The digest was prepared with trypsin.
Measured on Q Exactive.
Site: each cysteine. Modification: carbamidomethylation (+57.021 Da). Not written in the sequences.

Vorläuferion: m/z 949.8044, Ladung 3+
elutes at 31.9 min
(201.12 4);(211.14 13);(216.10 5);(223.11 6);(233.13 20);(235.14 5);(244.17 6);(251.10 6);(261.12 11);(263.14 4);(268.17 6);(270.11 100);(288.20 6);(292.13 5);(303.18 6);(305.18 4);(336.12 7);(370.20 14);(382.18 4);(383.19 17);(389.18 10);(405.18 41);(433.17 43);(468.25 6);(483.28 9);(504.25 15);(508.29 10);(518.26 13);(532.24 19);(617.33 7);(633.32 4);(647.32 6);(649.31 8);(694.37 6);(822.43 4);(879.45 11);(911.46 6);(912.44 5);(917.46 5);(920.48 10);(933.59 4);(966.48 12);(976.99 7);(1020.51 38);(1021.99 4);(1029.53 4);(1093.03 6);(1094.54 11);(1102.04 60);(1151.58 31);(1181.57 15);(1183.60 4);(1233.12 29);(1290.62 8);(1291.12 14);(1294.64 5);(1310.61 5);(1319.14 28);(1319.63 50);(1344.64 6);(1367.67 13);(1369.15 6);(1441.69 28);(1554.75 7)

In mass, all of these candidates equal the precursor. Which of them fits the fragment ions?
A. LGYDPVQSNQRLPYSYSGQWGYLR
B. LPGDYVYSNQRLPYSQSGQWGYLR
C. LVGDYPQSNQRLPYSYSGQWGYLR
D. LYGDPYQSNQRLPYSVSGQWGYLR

Candidate B.

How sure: high, 99%
Fragment matches: 270.11 is int(PGD); 1102.04 is y_18(2+); 433.17 is int(PGDY); 1020.51 is y_17(2+); 1151.58 is y_19(2+); 1233.12 is y_20(2+); 1441.69 is y_12; 1319.14 is y_22(2+); 233.13 is int(PY-CO); 532.24 is int(PGDYV); 383.19 is b_4; 1181.57 is y_10; 1291.12 is y_21(2+)+i; 211.14 is b_2; 1367.67 is y_23(2+); 966.48 is y_8; 1094.54 is y_9; 879.45 is y_7; 261.12 is int(PY); 508.29 is y_4; 1290.62 is y_21(2+); 976.99 is y_16(2+); 1554.75 is y_13; 336.12 is int(GDY); 251.10 is int(YS); 288.20 is y_2; 647.32 is b_11(2+); 223.11 is int(YS-CO); 268.17 is b_3; 1093.03 is y_18-H2O(2+); 911.46 is y_15-NH3(2+); 1344.64 is y_11; 694.37 is y_5; 216.10 is int(SQ); 1310.61 is y_22-NH3(2+); 822.43 is y_6; 263.14 is int(YV)